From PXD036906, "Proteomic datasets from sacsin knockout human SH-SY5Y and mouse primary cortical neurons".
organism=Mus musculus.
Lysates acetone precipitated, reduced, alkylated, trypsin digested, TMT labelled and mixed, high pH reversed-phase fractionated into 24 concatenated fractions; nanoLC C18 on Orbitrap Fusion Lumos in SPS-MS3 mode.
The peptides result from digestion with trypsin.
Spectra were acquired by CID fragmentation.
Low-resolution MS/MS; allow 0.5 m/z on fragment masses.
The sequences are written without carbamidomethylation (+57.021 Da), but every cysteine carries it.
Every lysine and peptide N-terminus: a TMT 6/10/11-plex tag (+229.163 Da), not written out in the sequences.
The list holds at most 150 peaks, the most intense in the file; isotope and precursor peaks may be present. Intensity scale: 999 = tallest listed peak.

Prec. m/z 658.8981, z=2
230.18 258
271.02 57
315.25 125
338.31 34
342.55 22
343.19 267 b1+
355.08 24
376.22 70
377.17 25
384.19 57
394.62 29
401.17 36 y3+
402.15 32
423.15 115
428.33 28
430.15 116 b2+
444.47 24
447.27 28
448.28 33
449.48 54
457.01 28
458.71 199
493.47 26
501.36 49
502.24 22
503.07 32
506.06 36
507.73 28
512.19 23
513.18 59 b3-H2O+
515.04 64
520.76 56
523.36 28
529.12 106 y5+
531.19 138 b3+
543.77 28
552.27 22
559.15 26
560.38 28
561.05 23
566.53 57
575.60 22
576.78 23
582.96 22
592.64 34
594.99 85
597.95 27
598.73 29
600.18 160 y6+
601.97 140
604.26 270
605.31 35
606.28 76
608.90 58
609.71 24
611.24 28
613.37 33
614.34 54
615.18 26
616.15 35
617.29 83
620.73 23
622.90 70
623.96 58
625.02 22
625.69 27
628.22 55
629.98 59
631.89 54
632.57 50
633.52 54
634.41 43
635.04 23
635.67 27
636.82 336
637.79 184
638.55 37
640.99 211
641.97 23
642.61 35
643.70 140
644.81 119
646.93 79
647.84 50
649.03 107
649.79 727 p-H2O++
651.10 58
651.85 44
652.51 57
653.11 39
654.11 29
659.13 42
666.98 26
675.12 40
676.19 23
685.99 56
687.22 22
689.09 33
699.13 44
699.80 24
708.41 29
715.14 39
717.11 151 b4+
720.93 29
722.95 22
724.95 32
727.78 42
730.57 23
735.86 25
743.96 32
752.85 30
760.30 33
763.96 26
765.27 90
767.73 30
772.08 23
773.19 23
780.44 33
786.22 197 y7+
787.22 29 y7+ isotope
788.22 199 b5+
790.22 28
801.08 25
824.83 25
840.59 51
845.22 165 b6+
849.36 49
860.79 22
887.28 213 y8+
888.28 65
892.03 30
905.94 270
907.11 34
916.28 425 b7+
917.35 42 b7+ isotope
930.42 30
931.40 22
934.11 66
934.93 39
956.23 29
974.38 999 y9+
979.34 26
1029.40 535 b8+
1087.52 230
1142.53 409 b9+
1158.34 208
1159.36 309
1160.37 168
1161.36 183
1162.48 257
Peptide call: LSTWAGALLR - 0.99
Mods: only the fixed ones
Molecular formula: C58[13C]4H102N15[15N]O15
Calculated mass: 1315.7815 Da
Error: +0.1 ppm
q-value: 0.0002
Taxon: Mus musculus
Residues the ladder does not order: none